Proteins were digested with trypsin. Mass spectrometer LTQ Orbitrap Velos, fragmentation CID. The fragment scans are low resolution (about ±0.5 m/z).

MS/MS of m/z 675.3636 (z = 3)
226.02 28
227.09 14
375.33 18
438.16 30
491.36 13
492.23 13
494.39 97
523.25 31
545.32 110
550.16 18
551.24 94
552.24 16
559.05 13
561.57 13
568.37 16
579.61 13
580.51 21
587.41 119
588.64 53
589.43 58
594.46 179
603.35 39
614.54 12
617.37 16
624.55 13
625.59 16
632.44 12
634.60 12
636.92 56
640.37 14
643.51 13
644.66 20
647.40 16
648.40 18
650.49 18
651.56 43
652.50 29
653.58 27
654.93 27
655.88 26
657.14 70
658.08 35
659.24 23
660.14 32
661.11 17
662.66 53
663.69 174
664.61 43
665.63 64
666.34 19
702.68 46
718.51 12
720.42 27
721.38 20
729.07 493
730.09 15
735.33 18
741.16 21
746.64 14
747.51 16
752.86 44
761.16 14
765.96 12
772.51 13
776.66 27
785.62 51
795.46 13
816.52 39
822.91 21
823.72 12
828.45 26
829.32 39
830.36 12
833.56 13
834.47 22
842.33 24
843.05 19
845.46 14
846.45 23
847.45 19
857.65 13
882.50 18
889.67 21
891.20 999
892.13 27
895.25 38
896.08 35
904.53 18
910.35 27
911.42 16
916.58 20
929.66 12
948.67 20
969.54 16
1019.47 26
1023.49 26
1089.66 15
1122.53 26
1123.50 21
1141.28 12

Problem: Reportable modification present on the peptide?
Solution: Negative.

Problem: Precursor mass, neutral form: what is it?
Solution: By the relation M = (m/z − 1.00728) × 3, M is 2023.069 Da.

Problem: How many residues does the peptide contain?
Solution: The peptide is 18 residues long.

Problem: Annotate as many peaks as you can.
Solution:
* 603.35 = y(5)
* 494.39 = y(8)^2 +IRD
* 587.41 = y(10)^2 +GE
* 636.92 = y(11)^2 +V
* 729.07 = y(13)^2 +IA
* 785.62 = y(14)^2 +I
* 891.20 = y(16)^2 +PN
* 594.46 = y(16)^3
* 948.67 = y(17)^2 +D
* 551.24 = b(5)-17
* 1019.47 = b(10)-18
* 663.69 = y(12)-18^2 or y(12)-17^2
* 552.24 = b(5)-17+i

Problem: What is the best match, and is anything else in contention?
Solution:
#1 QDPNIIAVGEIRDVETVR (99%)

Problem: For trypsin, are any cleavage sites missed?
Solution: 1 left uncut: after R12.

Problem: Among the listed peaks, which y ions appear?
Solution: y5, y8, y10, y11, y13, y14, y16 and y17.